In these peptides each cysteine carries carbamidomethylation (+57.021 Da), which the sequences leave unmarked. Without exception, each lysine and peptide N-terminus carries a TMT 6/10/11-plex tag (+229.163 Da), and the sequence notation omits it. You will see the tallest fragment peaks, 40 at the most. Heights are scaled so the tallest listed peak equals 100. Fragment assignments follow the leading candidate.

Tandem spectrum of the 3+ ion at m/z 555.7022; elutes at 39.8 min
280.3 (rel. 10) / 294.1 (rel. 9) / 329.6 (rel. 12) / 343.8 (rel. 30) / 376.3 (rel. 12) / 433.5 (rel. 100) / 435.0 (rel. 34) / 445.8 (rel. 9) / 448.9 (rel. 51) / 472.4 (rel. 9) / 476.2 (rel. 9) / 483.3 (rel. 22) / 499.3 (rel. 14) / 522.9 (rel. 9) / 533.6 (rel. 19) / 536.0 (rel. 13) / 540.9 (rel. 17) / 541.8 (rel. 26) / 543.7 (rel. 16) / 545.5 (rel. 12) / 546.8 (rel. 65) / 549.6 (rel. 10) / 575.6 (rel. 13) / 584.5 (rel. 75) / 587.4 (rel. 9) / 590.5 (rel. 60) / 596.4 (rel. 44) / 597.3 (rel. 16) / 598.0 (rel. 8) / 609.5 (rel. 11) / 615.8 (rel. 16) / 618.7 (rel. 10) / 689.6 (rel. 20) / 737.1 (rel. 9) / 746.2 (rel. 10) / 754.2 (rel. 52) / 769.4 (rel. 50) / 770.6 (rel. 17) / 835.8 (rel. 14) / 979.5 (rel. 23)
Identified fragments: 472.4: y4 | 769.4: y7 | 979.5: y9 | 587.4: b1 | 343.8: b2++ | 448.9: b4++ | 546.8: b6++ | 689.6: b9++ | 746.2: b10++ | 737.1: b10-H2O++ | 770.6: y7 iso1
Call: KVPLPVTPSLR
Confidence in the match: 0.99
Modified residues: only the fixed ones | Molecular formula: C72[13C]8H139N17[15N]2O18 | Calculated mass: 1664.0755 Da | Precursor mass error: +5.6 ppm | Intensity explained: 30% | From protein: Probable L,D-transpeptidase ErfK/SrfK (erfK, P39176) | Measured neutral mass: 1664.085 Da | Order not fixed by the main ion series: P3-L4, P5-V6, P8-S9

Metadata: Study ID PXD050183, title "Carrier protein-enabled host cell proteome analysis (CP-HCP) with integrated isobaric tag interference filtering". Sample origin: Escherichia coli. Sample details: strain: DH5-alpha; material: cell lysate digest; medium: LB broth. Enzyme used for proteolysis: trypsin. Mass spectrometer Orbitrap Fusion, fragmentation CID. Low-resolution MS/MS; allow 0.5 m/z on fragment masses.